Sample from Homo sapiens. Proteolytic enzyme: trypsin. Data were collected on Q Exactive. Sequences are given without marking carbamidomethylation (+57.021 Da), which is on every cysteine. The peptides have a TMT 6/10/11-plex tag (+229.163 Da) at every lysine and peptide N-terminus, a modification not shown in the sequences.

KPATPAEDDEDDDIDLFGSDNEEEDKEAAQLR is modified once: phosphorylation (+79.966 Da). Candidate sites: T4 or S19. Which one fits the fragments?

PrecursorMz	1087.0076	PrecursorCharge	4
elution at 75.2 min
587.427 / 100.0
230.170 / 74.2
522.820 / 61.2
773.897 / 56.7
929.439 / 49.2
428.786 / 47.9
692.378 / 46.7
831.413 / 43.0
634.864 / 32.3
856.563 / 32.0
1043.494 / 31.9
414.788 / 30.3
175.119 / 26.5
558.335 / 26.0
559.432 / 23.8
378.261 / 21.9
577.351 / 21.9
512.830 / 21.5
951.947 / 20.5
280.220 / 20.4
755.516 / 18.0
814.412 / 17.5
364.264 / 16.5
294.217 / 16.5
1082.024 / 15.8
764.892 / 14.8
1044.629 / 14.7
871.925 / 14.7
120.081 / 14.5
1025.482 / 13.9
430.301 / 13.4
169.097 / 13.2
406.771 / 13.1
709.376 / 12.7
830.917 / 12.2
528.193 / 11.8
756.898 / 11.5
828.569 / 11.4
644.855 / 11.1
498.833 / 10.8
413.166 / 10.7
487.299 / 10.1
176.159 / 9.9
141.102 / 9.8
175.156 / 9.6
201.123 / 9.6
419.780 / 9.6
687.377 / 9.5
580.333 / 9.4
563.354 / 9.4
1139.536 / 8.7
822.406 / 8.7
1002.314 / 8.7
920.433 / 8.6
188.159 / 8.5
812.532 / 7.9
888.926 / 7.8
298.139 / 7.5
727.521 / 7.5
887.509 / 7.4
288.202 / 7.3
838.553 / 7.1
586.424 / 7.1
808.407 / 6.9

Site: S19. Peptide: KPATPAEDDEDDDIDLFGS(ph)DNEEEDKEAAQLR. The fragment evidence, b(4)^2 at 428.786, b(9)^2 at 692.378 and b(13)^2 at 929.439, agrees with S19 but not with T4.

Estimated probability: 0.99
Peak identities: 120.081 (imm. F), 141.102 (internal PA-CO), 169.097 (internal PA), 175.119 (y(1)), 230.170 (whole tag), 288.202 (y(2)), 294.217 (b(1)^2), 298.139 (internal PAE), 378.261 (b(3)^2), 413.166 (internal PAED), 419.780 (b(4)-H2O^2), 428.786 (b(4)^2), 487.299 (y(4)), 512.830 (b(6)^2), 522.820 (y(7)^2), 528.193 (internal PAEDD), 558.335 (y(5)), 559.432 (a(1)), 577.351 (b(7)^2), 580.333 (y(8)^2), 587.427 (b(1)), 634.864 (b(8)^2), 644.855 (y(9)^2), 687.377 (y(6)), 692.378 (b(9)^2), 709.376 (y(10)^2), 727.521 (a(3)), 755.516 (b(3)), 756.898 (b(10)^2), 764.892 (y(11)-H2O^2), 773.897 (y(11)^2), 814.412 (b(11)^2), 822.406 (y(12)-NH3^2), 828.569 (a(4)), 830.917 (y(12)^2), 838.553 (b(4)-H2O), 856.563 (b(4)), 871.925 (b(12)^2), 920.433 (b(13)-H2O^2), 929.439 (b(13)^2), 1043.494 (b(15)^2), 1044.629 (y(7))